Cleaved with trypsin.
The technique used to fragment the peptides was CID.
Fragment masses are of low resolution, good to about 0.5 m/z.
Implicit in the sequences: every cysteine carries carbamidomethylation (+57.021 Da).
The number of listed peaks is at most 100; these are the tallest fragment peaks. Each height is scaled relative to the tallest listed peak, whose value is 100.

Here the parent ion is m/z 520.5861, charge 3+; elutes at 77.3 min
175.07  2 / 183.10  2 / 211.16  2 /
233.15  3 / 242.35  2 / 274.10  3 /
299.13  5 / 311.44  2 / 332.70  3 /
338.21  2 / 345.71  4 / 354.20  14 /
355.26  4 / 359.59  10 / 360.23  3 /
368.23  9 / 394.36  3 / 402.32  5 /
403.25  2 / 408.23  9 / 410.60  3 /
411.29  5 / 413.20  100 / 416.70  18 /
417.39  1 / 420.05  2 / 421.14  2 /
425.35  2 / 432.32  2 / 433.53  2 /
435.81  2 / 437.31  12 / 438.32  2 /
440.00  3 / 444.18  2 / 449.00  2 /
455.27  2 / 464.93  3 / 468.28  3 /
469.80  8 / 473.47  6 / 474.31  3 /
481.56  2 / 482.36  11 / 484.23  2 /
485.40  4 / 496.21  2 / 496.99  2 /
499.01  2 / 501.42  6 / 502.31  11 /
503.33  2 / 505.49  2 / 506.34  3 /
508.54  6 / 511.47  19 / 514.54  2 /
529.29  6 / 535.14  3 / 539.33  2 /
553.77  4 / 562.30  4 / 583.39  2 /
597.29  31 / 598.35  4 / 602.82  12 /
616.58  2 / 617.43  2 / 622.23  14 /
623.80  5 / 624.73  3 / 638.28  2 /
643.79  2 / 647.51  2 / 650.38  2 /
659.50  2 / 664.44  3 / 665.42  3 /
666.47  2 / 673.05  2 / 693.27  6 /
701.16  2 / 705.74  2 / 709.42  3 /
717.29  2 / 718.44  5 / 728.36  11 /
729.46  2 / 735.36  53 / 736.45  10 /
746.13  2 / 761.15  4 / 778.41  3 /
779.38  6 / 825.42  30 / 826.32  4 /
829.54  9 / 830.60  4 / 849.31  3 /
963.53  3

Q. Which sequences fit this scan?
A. {"AADHLNLPMCYVR": "firm"}

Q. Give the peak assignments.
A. y1 (175.07) | b7++ (368.23) | y6++ (413.20) | b8++ (416.70) | y3 (437.31) | y3 iso1 (438.32) | y7++ (469.80) | b9++ (482.36) | b10++ (562.30) | y4 (597.29) | y4 iso1 (598.35) | b6 (622.23) | y11++ (709.42) | y5 (728.36) | y5 iso1 (729.46) | b7 (735.36) | b7 iso1 (736.45) | y6 (825.42) | y6 iso1 (826.32) | b9 (963.53)

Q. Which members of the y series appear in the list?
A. y1, y3, y4, y5, y6, y7 and y11.